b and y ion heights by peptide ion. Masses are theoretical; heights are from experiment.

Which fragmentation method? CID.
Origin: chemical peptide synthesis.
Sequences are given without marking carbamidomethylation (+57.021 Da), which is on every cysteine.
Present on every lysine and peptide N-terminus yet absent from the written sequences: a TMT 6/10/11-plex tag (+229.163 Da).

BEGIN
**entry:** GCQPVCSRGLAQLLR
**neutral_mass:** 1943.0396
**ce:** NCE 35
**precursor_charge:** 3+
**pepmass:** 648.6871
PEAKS
peak 287.192 / 3 [b1]; peak 288.203 / 4 [y2]; peak 401.287 / 4 [y3]; peak 447.222 / 10 [b2]; peak 463.798 / 3 [y8^2]; peak 507.314 / 13 [y9^2]; peak 529.346 / 7 [y4]; peak 575.281 / 52 [b3]; peak 587.330 / 21 [y10^2]; peak 600.383 / 15 [y5];
peak 616.297 / 20 [b9^2]; peak 636.864 / 11 [y11^2]; peak 672.334 / 10 [b4]; peak 685.390 / 13 [y12^2]; peak 708.358 / 18 [b11^2]; peak 713.467 / 7 [y6]; peak 749.420 / 7 [y13^2]; peak 770.488 / 32 [y7]; peak 771.402 / 34 [b5]; peak 772.387 / 100 [b12^2];
peak 828.929 / 49 [b13^2]; peak 829.435 / 58 [y14^2]; peak 885.471 / 94 [b14^2]; peak 931.433 / 6 [b6]; peak 1018.465 / 3 [b7]
END

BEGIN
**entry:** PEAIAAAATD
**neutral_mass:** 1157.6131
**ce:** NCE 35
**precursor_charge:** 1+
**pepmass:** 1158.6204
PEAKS
peak 456.266 / 18 [b2]; peak 527.303 / 29 [b3]; peak 640.387 / 47 [b4]; peak 711.424 / 61 [b5]; peak 782.461 / 79 [b6]; peak 853.498 / 100 [b7]; peak 924.535 / 85 [b8]; peak 1025.583 / 39 [b9]
END

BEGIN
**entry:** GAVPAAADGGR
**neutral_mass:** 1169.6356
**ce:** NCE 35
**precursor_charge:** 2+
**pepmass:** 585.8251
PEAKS
peak 175.119 / 3 [y1]; peak 287.192 / 5 [b1]; peak 289.162 / 75 [y3]; peak 357.680 / 1 [y8^2]; peak 358.229 / 30 [b2]; peak 404.189 / 2 [y4]; peak 457.297 / 61 [b3]; peak 475.226 / 2 [y5]; peak 546.263 / 5 [y6]; peak 554.350 / 11 [b4];
peak 617.300 / 2 [y7]; peak 625.387 / 9 [b5]; peak 696.424 / 14 [b6]; peak 714.353 / 50 [y8]; peak 767.461 / 10 [b7]; peak 813.421 / 11 [y9]; peak 882.488 / 100 [b8]; peak 884.458 / 6 [y10]; peak 939.510 / 3 [b9]; peak 996.531 / 6 [b10]
END

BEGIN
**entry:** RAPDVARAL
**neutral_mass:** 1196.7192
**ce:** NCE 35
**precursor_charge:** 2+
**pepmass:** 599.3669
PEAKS
peak 335.198 / 5 [b4^2]; peak 359.240 / 1 [y3]; peak 386.271 / 11 [b1]; peak 420.250 / 1 [b6^2]; peak 430.277 / 2 [y4]; peak 457.308 / 4 [b2]; peak 498.301 / 22 [b7^2]; peak 529.346 / 100 [y5]; peak 533.820 / 22 [b8^2]; peak 554.361 / 2 [b3];
peak 644.373 / 1 [y6]; peak 669.388 / 89 [b4]; peak 741.425 / 8 [y7]; peak 768.457 / 2 [b5]; peak 812.462 / 18 [y8]; peak 839.494 / 2 [b6]
END

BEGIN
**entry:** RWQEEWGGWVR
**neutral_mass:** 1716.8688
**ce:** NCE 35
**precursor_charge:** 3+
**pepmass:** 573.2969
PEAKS
peak 175.119 / 12 [y1]; peak 193.639 / 2 [b1^2]; peak 230.637 / 6 [y3^2]; peak 259.148 / 1 [y4^2]; peak 274.187 / 4 [y2]; peak 286.679 / 3 [b2^2]; peak 287.658 / 1 [y5^2]; peak 350.708 / 5 [b3^2]; peak 380.698 / 1 [y6^2]; peak 386.271 / 5 [b1];
peak 415.230 / 30 [b4^2]; peak 460.267 / 6 [y3]; peak 479.751 / 62 [b5^2]; peak 509.741 / 3 [y8^2]; peak 517.288 / 15 [y4]; peak 601.301 / 14 [b7^2]; peak 629.812 / 59 [b8^2]; peak 666.810 / 3 [y10^2]; peak 700.409 / 9 [b3]; peak 722.852 / 100 [b9^2];
peak 760.389 / 54 [y6]; peak 772.386 / 47 [b10^2]; peak 829.452 / 3 [b4]; peak 889.432 / 20 [y7]; peak 958.494 / 3 [b5]; peak 1018.474 / 6 [y8]; peak 1146.533 / 2 [y9]; peak 1258.617 / 7 [b8]; peak 1332.612 / 1 [y10]; peak 1444.696 / 2 [b9]
END

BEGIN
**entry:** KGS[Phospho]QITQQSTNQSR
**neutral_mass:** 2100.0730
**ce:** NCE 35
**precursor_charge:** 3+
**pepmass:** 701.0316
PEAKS
peak 262.151 / 5 [y2]; peak 294.218 / 5 [b1^2]; peak 390.210 / 4 [y3]; peak 406.228 / 5 [b3^2]; peak 470.257 / 5 [b4^2]; peak 474.728 / 1 [y8^2]; peak 504.252 / 14 [y4]; peak 525.252 / 3 [y9^2]; peak 526.799 / 33 [b5^2]; peak 577.323 / 3 [b6^2];
peak 581.794 / 3 [y10^2]; peak 587.428 / 9 [b1]; peak 605.300 / 21 [y5]; peak 641.352 / 12 [b7^2]; peak 644.450 / 6 [b2]; peak 645.823 / 4 [y11^2]; peak 692.332 / 14 [y6]; peak 705.381 / 10 [b8^2]; peak 748.897 / 2 [b9^2]; peak 757.833 / 1 [y13^2];
peak 799.421 / 4 [b10^2]; peak 820.391 / 50 [y7]; peak 856.443 / 9 [b11^2]; peak 920.472 / 13 [b12^2]; peak 939.507 / 3 [b4]; peak 948.449 / 46 [y8]; peak 963.988 / 11 [b13^2]; peak 1049.497 / 100 [y9]; peak 1052.591 / 5 [b5]; peak 1162.581 / 15 [y10];
peak 1290.640 / 26 [y11]
END

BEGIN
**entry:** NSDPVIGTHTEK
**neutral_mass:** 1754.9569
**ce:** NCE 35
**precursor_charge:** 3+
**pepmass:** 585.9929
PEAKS
peak 344.213 / 3 [b1]; peak 372.216 / 18 [y4^2]; peak 376.276 / 17 [y1]; peak 422.740 / 6 [y5^2]; peak 431.245 / 2 [b2]; peak 505.318 / 31 [y2]; peak 507.793 / 15 [y7^2]; peak 546.272 / 100 [b3]; peak 557.327 / 7 [y8^2]; peak 575.806 / 19 [b9^2];
peak 606.366 / 97 [y3]; peak 626.330 / 16 [b10^2]; peak 643.325 / 4 [b4]; peak 663.367 / 2 [y10^2]; peak 690.852 / 2 [b11^2]; peak 706.883 / 5 [y11^2]; peak 742.393 / 25 [b5]; peak 743.425 / 22 [y4]; peak 844.473 / 4 [y5]; peak 855.477 / 14 [b6];
peak 901.494 / 9 [y6]; peak 912.499 / 7 [b7]; peak 1013.547 / 13 [b8]; peak 1014.578 / 11 [y7]
END

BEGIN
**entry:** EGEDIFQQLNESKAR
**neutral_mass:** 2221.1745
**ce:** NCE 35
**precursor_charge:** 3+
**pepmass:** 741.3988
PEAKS
peak 246.156 / 1 [y2]; peak 302.211 / 1 [y3^2]; peak 345.727 / 20 [y4^2]; peak 359.213 / 10 [b1]; peak 410.248 / 2 [y5^2]; peak 416.234 / 3 [b2]; peak 467.269 / 5 [y6^2]; peak 523.811 / 5 [y7^2]; peak 545.277 / 14 [b3]; peak 587.841 / 9 [y8^2];
peak 603.414 / 3 [y3]; peak 651.870 / 10 [y9^2]; peak 660.304 / 84 [b4]; peak 690.446 / 11 [y4]; peak 725.404 / 14 [y10^2]; peak 773.388 / 57 [b5]; peak 781.946 / 100 [y11^2]; peak 819.489 / 6 [y5]; peak 839.460 / 21 [y12^2]; peak 903.981 / 4 [y13^2];
peak 920.456 / 25 [b6]; peak 932.492 / 37 [y14^2]; peak 933.531 / 32 [y6]; peak 989.020 / 14 [b13^2]; peak 1024.539 / 32 [b14^2]; peak 1046.616 / 13 [y7]; peak 1048.515 / 16 [b7]; peak 1174.674 / 7 [y8]; peak 1176.573 / 10 [b8]; peak 1289.657 / 3 [b9];
peak 1302.733 / 3 [y9]; peak 1403.700 / 2 [b10]; peak 1449.801 / 3 [y10]; peak 1532.743 / 6 [b11]
END

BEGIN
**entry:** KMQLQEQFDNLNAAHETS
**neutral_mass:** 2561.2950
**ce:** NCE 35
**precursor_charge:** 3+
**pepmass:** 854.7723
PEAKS
peak 423.767 / 6 [b3^2]; peak 473.199 / 9 [y4]; peak 480.309 / 6 [b4^2]; peak 544.236 / 14 [y5]; peak 587.428 / 6 [b1]; peak 608.860 / 20 [b6^2]; peak 609.773 / 5 [y11^2]; peak 615.273 / 5 [y6]; peak 672.889 / 23 [b7^2]; peak 673.802 / 48 [y12^2];
peak 718.469 / 3 [b2]; peak 729.316 / 8 [y7]; peak 738.323 / 5 [y13^2]; peak 746.423 / 18 [b8^2]; peak 802.353 / 11 [y14^2]; peak 803.937 / 78 [b9^2]; peak 842.400 / 5 [y8]; peak 846.527 / 3 [b3]; peak 860.958 / 22 [b10^2]; peak 917.500 / 34 [b11^2];
peak 956.443 / 11 [y9]; peak 959.611 / 5 [b4]; peak 974.522 / 45 [b12^2]; peak 988.444 / 3 [y17^2]; peak 1010.040 / 69 [b13^2]; peak 1045.559 / 100 [b14^2]; peak 1071.470 / 5 [y10]; peak 1087.670 / 5 [b5]; peak 1114.088 / 3 [b15^2]; peak 1216.712 / 3 [b6];
peak 1218.539 / 5 [y11]; peak 1344.771 / 2 [b7]; peak 1346.597 / 2 [y12]
END

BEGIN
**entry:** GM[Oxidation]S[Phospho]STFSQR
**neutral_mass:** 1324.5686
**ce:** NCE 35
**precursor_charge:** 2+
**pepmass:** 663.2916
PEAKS
peak 269.143 / 2 [y4^2]; peak 287.192 / 5 [b1]; peak 303.178 / 15 [y2]; peak 390.210 / 39 [y3]; peak 434.227 / 6 [b2]; peak 520.199 / 4 [y8^2]; peak 537.278 / 34 [y4]; peak 601.225 / 10 [b3]; peak 638.326 / 26 [y5]; peak 725.358 / 100 [y6];
peak 789.305 / 6 [b5]; peak 892.356 / 11 [y7]; peak 936.374 / 8 [b6]; peak 1039.391 / 2 [y8]; peak 1151.464 / 6 [b8]
END

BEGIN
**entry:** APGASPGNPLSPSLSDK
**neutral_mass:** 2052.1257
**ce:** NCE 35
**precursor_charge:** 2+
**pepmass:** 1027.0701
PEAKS
peak 301.207 / 8 [b1]; peak 376.276 / 41 [y1]; peak 455.282 / 4 [b3]; peak 491.303 / 3 [y2]; peak 526.319 / 18 [b4]; peak 578.335 / 14 [y3]; peak 613.351 / 33 [b5]; peak 691.419 / 7 [y4]; peak 720.898 / 14 [y12^2]; peak 764.414 / 7 [y13^2];
peak 767.425 / 5 [b7]; peak 778.451 / 4 [y5]; peak 799.933 / 1 [y14^2]; peak 828.444 / 1 [y15^2]; peak 875.504 / 100 [y6]; peak 876.970 / 99 [y16^2]; peak 881.468 / 44 [b8]; peak 962.536 / 49 [y7]; peak 978.521 / 6 [b9]; peak 1075.620 / 4 [y8];
peak 1091.605 / 17 [b10]; peak 1172.672 / 65 [y9]; peak 1178.637 / 30 [b11]; peak 1275.689 / 1 [b12]; peak 1286.715 / 5 [y10]; peak 1343.737 / 9 [y11]; peak 1362.721 / 1 [b13]; peak 1440.790 / 42 [y12]; peak 1475.806 / 4 [b14]; peak 1527.822 / 8 [y13];
peak 1562.838 / 3 [b15]; peak 1598.859 / 3 [y14]; peak 1655.880 / 2 [y15]; peak 1677.865 / 24 [b16]; peak 1752.933 / 22 [y16]
END